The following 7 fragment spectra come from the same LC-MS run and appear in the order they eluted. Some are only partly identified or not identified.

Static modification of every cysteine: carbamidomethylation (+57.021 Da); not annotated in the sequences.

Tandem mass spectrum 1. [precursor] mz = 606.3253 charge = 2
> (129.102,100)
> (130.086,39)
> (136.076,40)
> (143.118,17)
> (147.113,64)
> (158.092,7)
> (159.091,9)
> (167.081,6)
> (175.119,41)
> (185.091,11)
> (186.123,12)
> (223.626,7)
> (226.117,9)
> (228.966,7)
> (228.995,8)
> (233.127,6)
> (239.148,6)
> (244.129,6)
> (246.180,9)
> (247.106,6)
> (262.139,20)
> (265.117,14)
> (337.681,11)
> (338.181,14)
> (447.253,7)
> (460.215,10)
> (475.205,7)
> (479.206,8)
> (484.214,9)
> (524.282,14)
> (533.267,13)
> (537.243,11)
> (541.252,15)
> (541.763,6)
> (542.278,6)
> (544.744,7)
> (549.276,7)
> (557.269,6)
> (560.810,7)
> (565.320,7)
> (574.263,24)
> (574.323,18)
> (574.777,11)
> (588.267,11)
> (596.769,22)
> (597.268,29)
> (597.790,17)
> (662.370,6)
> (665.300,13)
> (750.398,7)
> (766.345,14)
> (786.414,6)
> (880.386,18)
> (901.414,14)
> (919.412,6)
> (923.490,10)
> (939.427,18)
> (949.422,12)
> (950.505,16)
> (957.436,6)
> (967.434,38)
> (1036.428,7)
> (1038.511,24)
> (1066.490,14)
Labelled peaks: -
Shortlist: not identified

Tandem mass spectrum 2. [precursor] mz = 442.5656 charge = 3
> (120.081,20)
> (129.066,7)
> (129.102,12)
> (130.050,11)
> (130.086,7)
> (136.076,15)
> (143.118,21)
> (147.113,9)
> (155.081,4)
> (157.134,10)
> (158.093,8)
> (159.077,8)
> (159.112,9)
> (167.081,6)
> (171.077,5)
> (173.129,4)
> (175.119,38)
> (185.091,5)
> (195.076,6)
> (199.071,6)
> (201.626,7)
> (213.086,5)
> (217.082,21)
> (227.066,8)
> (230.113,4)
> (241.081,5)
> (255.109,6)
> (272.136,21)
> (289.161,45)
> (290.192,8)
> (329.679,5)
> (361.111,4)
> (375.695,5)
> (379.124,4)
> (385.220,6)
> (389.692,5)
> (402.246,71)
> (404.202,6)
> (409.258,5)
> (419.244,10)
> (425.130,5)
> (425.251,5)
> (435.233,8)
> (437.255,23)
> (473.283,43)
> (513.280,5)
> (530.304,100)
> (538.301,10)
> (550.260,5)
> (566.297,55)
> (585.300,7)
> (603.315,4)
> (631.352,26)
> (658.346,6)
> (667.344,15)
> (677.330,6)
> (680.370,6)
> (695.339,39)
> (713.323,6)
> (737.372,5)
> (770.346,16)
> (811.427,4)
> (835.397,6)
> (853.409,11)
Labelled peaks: 120.081 imm(F); 129.066 internal-GA; 158.093 y1-NH3; 159.077 internal-TG; 175.119 y1; 201.626 y3++; 230.113 internal-TGA; 272.136 y2-NH3; 289.161 y2; 385.220 y3-NH3; 389.692 b6-H2O++; 402.246 y3; 409.258 a3; 419.244 b3-H2O; 437.255 b3; 473.283 y4; 513.280 y5-NH3; 530.304 y5; 538.301 a4; 566.297 b4; 631.352 y6; 667.344 a5; 677.330 b5-H2O; 695.339 b5; 835.397 b7-H2O; 853.409 b7
Shortlist:
* K[Methyl]FFEETGAINR | highly likely, 90%
Bond coverage: 8 of 10

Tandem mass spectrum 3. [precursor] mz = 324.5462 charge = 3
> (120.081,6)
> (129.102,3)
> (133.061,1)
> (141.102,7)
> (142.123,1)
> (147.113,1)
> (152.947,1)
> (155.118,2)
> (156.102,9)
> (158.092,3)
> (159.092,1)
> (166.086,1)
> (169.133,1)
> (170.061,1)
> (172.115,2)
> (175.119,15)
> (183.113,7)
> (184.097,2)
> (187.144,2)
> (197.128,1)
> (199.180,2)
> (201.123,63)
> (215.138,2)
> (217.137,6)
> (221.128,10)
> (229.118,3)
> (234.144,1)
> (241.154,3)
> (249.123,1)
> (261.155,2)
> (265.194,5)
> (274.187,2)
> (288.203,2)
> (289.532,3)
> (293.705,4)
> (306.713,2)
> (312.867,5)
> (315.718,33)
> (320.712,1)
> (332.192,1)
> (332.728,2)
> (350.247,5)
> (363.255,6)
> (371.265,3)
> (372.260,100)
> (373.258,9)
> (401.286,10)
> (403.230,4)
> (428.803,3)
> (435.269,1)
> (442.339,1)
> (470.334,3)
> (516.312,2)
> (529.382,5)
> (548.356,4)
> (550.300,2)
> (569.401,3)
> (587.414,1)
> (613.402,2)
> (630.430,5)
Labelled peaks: 158.092 y1-NH3; 175.119 y1; 187.144 internal-LT-CO; 197.128 internal-LT-H2O; 201.123 a2; 215.138 internal-LT; 229.118 b2; 265.194 y4++; 274.187 y2; 306.713 y5-H2O++; 315.718 y5++; 363.255 y6-H2O++; 372.260 y6++; 428.803 y7++; 470.334 internal-ILTK[Methyl]; 529.382 y4; 613.402 y5-NH3; 630.430 y5
Shortlist:
* DILTK[Methyl]IVR | less likely, 35%

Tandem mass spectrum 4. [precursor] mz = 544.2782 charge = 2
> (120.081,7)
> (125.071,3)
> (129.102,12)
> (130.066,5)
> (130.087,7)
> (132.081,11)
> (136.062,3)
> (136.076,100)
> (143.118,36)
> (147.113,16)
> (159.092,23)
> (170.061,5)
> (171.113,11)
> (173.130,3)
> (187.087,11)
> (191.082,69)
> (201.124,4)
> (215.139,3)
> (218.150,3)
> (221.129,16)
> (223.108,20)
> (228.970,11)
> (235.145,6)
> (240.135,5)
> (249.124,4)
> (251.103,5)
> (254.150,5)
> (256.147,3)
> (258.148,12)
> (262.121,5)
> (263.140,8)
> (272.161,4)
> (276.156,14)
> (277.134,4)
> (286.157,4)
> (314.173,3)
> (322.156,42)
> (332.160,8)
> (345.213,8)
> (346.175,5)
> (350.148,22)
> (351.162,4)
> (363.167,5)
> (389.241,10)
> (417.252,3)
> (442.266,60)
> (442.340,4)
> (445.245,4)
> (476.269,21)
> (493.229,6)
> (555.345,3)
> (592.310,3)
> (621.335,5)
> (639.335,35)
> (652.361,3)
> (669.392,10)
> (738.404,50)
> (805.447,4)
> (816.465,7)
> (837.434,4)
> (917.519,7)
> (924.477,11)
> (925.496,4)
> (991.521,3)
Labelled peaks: -
Shortlist: unassigned

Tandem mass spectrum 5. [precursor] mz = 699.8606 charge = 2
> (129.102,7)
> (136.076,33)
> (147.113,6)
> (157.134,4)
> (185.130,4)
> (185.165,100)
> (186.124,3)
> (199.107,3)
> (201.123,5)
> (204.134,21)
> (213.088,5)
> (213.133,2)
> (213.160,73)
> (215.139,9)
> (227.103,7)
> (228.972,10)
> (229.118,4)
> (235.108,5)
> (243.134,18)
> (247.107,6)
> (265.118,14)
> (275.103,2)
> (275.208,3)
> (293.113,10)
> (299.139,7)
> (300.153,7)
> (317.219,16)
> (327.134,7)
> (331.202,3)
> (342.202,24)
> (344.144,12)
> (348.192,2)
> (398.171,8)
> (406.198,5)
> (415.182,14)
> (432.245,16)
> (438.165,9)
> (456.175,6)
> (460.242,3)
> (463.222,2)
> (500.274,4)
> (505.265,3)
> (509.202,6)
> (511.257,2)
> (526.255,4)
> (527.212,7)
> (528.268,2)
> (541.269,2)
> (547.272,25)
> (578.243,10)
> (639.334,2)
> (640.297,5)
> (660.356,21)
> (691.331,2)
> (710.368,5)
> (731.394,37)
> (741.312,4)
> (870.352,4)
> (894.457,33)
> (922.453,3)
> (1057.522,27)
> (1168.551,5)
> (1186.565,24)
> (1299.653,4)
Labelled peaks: -
Shortlist: no peptide assigned

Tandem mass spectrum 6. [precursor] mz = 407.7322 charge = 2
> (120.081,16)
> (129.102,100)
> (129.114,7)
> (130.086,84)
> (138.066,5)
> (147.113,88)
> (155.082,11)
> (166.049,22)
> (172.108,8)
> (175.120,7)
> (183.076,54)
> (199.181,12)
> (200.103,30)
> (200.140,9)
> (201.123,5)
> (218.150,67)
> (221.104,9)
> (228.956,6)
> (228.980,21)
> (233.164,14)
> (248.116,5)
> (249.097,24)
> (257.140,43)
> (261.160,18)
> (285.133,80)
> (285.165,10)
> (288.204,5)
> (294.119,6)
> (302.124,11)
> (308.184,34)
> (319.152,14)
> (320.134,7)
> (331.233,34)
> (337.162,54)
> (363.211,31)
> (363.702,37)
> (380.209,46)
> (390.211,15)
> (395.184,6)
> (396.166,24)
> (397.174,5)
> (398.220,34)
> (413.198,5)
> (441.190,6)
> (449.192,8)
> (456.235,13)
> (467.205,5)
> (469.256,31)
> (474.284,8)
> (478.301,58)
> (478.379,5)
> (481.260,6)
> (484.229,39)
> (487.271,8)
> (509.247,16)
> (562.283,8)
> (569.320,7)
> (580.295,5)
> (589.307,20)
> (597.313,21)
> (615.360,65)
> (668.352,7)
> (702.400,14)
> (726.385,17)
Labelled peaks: 120.081 imm(F); 129.102 y1-H2O; 130.086 y1-NH3; 147.113 y1; 172.108 a2; 183.076 b2-NH3; 200.103 b2; 200.140 y2-H2O; 201.123 y2-NH3; 218.150 y2; 233.164 internal-FL-CO; 257.140 internal-HF-CO; 261.160 internal-FL; 285.133 internal-HF; 308.184 y5++; 319.152 b3-H2O; 320.134 b3-NH3; 331.233 y3; 337.162 b3; 363.702 y6-NH3++; 398.220 internal-HFL; 456.235 a4; 467.205 b4-NH3; 469.256 internal-HFLA; 478.301 y4; 484.229 b4; 569.320 a5; 597.313 b5; 615.360 y5; 668.352 b6
Shortlist:
* AQHFLAK | almost certain, 98%
Bond coverage: 5 of 6
Termini: one end was not made by the enzyme

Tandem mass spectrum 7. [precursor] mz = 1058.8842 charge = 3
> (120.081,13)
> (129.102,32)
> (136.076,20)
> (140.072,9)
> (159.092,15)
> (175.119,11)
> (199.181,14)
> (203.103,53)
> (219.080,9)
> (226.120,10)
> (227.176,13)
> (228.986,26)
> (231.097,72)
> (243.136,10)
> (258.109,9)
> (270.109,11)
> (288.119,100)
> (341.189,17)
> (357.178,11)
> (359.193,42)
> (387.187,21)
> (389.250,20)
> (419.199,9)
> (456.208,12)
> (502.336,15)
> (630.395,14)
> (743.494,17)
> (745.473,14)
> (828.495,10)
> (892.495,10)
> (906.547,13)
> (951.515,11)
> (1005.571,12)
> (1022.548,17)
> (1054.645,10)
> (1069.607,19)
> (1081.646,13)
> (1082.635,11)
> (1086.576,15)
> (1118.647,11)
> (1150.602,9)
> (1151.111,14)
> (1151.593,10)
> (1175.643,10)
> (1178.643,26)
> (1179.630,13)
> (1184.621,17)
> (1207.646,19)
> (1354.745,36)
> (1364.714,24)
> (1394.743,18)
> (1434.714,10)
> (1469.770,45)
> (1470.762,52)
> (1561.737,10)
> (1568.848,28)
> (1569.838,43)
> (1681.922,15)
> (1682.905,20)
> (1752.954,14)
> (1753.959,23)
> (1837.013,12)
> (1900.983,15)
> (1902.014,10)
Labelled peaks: 129.102 y1-H2O; 136.076 imm(Y); 203.103 a2; 219.080 internal-M[Oxidation]A; 231.097 b2; 243.136 internal-IE; 270.109 b3-H2O; 288.119 b3; 359.193 a4; 387.187 b4; 389.250 y3; 419.199 internal-ASIM[Oxidation]; 456.208 b5-H2O; 502.336 y4; 630.395 y5; 906.547 y7; 1069.607 y8; 1150.602 y20++; 1151.111 y20++ iso1; 1184.621 y9; 1354.745 y11; 1469.770 y12; 1470.762 y12 iso1; 1568.848 y13; 1681.922 y14; 1752.954 y15; 1753.959 y15 iso1
Shortlist:
* TEGVSTSVIEASIM[Oxidation]ALVDGLDYYLQLNKK selected as M+1 | almost certain, 99%
Bond coverage: 15 of 28

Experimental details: Sample details: organism: Metallosphaera javensis; material: whole cells; treatment: none (host monoculture). Digestion protease: trypsin. The peptide ions were fragmented by HCD; the mass spectrometer was Orbitrap Exploris 480.